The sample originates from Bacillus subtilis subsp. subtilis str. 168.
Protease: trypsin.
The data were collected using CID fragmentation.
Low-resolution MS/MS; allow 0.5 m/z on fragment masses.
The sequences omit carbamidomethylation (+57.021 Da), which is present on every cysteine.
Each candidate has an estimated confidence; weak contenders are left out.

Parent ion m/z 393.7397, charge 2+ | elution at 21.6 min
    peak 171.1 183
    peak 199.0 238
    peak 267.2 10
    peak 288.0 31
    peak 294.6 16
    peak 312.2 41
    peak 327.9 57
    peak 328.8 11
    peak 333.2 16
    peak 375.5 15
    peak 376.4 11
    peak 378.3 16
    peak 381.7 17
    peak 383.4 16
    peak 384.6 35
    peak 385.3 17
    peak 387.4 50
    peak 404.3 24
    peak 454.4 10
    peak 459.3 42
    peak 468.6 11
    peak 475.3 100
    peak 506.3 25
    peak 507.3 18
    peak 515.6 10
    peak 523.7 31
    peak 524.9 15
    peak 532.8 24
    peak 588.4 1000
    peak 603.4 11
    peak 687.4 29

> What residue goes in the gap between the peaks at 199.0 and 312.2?
The step is 113.2; leucine or isoleucine (L/I) has residue mass 113.1 and matches it.

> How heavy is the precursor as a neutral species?
A neutral mass of 785.465 Da follows from (m/z − 1.00728) × 2.

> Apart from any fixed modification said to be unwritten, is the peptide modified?
No.

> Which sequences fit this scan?
VVIAAGEK
Reliability: confident

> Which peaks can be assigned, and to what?
171.1 a2 | 199.0 b2 | 312.2 b3 | 404.3 y4 | 475.3 y5 | 588.4 y6 | 687.4 y7

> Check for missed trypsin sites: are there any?
No site was missed.